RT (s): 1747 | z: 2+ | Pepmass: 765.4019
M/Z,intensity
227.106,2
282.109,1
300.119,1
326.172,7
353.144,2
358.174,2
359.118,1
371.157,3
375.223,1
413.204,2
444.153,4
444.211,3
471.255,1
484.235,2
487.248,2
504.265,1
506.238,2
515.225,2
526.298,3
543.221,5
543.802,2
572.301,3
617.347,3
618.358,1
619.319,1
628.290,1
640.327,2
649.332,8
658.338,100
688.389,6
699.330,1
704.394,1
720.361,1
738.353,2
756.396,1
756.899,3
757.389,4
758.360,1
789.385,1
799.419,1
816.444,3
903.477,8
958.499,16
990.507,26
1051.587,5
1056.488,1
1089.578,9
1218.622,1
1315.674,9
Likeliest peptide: TLNDKPELLAEMR
Assignment confidence: fairly high, 90%
Also possible: none
Modifications: none; Chemical formula: C65H112N18O22S; Calculated monoisotopic mass: 1528.7919 Da; Precursor mass error: -1.8 ppm; Matched intensity: 58%; Bonds covered: 5 of 12; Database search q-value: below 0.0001; Residues the ladder does not order: T1-L2, N3-D4, P6-L8, A10-R13
Fragment matches: y4 at 506.238, y5 at 619.319, y8 at 958.499, y9++ at 543.802, y11 at 1315.674, y11++ at 658.338, b4 at 444.211, b5 at 572.301, y11-H2O++ at 649.332, b6-H2O++ at 326.172, b9-NH3++ at 504.265, p-H2O++ at 756.396, p-NH3++ at 756.899, int(NDK) at 358.174, int(LNDK) at 471.255

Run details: Taxon: Flavobacterium sp. F52. Recorded for this sample: strain: DSM2064 (UW101); material: whole cells; medium: minimal A medium with xyloglucan. Digestion protease: trypsin. Spectra were acquired on Orbitrap Fusion.